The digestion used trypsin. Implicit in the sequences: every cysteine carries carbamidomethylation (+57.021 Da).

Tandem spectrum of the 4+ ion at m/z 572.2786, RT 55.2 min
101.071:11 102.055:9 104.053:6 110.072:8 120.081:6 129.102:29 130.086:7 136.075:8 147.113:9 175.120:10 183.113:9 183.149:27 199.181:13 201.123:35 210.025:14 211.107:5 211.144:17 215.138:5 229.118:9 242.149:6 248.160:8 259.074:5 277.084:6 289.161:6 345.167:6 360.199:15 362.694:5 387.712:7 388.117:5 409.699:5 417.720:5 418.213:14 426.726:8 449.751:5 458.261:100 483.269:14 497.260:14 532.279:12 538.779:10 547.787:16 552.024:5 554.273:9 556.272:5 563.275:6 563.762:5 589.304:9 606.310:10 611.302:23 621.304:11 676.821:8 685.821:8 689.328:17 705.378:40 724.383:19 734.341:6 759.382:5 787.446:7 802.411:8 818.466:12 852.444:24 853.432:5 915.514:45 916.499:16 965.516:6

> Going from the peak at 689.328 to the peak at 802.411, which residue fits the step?
Peak-to-peak difference 113.083; matches leucine or isoleucine (L/I), residue mass 113.084.

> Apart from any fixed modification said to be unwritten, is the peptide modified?
Yes, the peptide is modified: oxidation on M10.

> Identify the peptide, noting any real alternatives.
KKMEGDLNEM(+15.99)EIQLNHANR - 0.99

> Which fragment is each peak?
175.120 y1, 289.161 y2, 360.199 y3, 497.260 y4, 611.302 y5, 724.383 y6, 362.694 y6^2, 852.444 y7, 426.726 y7^2, 965.516 y8, 483.269 y8^2, 547.787 y9^2, 621.304 y10^2, 685.821 y11^2, 129.102 b2^2, 130.086 b3^3, 689.328 b6, 345.167 b6^2, 802.411 b7, 418.213 y7-NH3^2, 538.779 y9-H2O^2, 589.304 y10-CH4SO^2, 676.821 y11-H2O^2, 734.341 y12-NH3^2, 101.071 Imm-Q, 102.055 Imm-E, 104.053 Imm-M, 110.072 Imm-H

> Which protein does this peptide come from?
Myosin-4 (Myh4, Q5SX39), residues 1620 to 1638 (other genes whose proteins hold it: 1).